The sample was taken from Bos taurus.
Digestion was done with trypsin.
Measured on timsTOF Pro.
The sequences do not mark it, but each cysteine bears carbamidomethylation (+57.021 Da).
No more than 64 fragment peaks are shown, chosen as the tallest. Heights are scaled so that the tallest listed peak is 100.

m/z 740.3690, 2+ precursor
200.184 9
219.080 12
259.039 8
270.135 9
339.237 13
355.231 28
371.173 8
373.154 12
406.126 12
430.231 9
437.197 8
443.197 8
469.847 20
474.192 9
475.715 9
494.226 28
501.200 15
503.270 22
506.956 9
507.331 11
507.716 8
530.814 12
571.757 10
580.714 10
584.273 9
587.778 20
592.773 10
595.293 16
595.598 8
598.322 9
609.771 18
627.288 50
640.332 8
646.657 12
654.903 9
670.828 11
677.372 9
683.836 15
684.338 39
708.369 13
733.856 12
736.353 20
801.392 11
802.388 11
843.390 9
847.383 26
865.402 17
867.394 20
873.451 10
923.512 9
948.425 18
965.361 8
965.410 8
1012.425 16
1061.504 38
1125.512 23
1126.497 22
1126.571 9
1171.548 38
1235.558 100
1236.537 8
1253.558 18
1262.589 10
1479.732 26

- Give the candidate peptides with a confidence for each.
  LIQLM(ox)EEIM(ox)AEK (near certain, 99%)

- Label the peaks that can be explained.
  {"1235.558": "y10-H2O", "627.288": "y10 2+", "494.226": "y4", "355.231": "b3", "847.383": "y7-H2O", "1479.732": "precursor", "1125.512": "y9", "736.353": "y6", "1253.558": "y10", "948.425": "y8-CH4SO", "865.402": "y7", "1012.425": "y8", "595.293": "y10-CH4SO 2+", "683.836": "y11 2+", "708.369": "precursor-CH4SO 2+", "406.126": "int M(ox)EE", "801.392": "y7-CH4SO", "802.388": "y7-CH4SO M+1", "873.451": "b7", "430.231": "y4-CH4SO", "598.322": "b5-NH3", "1236.537": "y10-NH3"}

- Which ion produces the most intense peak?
  Assignment for m/z 1235.558: y10-H2O, i.e. the last 10 residues (QLMEEIMAEK), charge 1+ after loss of water.

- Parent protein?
  RNA helicase (DDX17, A0A3Q1LQN7), residues 406 to 417.